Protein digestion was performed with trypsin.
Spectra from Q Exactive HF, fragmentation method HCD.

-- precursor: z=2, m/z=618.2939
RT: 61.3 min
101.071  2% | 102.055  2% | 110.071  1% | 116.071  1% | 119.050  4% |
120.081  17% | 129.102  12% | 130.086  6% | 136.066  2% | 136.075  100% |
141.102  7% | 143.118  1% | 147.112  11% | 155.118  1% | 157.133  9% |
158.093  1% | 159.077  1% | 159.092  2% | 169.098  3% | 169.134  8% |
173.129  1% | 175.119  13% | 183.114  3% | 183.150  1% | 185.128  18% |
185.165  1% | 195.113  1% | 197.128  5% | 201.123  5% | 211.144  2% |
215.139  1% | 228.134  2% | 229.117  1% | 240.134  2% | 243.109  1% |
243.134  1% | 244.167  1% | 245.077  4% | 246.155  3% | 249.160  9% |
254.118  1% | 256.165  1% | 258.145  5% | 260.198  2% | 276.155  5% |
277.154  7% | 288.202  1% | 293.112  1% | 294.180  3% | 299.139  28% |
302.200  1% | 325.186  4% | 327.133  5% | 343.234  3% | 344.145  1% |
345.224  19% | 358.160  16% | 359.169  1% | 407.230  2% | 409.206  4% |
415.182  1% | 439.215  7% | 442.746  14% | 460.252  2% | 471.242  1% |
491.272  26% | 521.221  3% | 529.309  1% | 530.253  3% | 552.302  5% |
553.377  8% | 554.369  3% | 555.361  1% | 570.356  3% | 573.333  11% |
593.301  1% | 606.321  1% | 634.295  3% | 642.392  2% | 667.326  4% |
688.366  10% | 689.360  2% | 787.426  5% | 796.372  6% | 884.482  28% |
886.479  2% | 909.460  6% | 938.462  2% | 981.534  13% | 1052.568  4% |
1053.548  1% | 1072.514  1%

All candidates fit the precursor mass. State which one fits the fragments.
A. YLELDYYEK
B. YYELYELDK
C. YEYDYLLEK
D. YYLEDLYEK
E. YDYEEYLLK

D

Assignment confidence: very high, 99%
Assigned peaks: 136.075 Y immonium, 299.139 a2, 358.160 int. LED, 129.102 y1-H2O, 147.112 y1, 439.215 y3, 909.460 y7, 796.372 y6, 130.086 y1-NH3, 276.155 y2, 552.302 y4, 258.145 y2-H2O, 327.133 b2, 667.326 y5, 521.221 int. YLED, 102.055 E immonium, 1072.514 y8, 471.242 int. LEDL